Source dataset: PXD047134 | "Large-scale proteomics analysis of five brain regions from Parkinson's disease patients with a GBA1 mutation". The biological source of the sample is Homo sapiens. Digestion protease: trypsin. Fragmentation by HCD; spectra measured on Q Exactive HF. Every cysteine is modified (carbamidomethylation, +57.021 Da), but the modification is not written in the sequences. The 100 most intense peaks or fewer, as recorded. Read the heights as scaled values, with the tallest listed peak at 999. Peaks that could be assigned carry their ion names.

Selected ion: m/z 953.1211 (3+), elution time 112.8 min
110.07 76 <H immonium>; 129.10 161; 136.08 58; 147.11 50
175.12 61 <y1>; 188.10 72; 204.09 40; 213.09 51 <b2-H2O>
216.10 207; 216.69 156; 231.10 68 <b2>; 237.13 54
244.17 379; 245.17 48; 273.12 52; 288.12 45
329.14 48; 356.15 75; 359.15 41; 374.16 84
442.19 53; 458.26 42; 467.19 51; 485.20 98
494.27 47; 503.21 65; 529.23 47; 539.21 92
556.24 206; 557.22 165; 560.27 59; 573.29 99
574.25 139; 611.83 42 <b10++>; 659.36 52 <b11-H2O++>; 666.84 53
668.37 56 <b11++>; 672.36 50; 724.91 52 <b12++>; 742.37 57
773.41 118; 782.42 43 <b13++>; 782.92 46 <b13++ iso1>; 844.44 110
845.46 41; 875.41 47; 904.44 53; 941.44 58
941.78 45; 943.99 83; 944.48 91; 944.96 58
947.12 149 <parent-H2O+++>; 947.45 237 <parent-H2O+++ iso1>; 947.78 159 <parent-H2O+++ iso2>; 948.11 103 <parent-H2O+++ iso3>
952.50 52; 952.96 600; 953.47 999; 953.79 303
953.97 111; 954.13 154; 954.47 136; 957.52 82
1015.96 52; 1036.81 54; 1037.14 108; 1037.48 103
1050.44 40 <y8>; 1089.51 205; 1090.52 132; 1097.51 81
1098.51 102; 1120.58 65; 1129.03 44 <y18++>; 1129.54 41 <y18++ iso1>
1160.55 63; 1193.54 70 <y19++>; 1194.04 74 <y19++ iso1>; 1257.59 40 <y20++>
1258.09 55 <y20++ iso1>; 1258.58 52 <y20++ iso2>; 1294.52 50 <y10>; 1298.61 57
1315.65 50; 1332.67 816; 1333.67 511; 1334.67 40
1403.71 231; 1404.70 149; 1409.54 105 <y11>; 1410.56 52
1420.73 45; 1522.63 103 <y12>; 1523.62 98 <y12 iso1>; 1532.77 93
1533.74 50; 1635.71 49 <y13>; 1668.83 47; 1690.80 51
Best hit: ETIKENIKEHLLDDEEEDEEIMR
Est. probability: 99%
Formula: C119H193N31O48S; Calculated mass: 2856.3335 Da; Error: +2.8 ppm; Bonds covered: 10 of 22; Species: Homo sapiens; Measured neutral mass: 2856.341 Da
Apparently also in the isolation window: NTGTEAPDYLATVDVDPK [z=2] - y1 147.11, b2 216.10, y2 244.17, b3 273.12, b4 374.16, y4 458.26, b5 503.21, y5 573.29, b6 574.25, y6 672.36, y7 773.41, y8 844.44, y9 957.52, y12 1332.67, y13 1403.71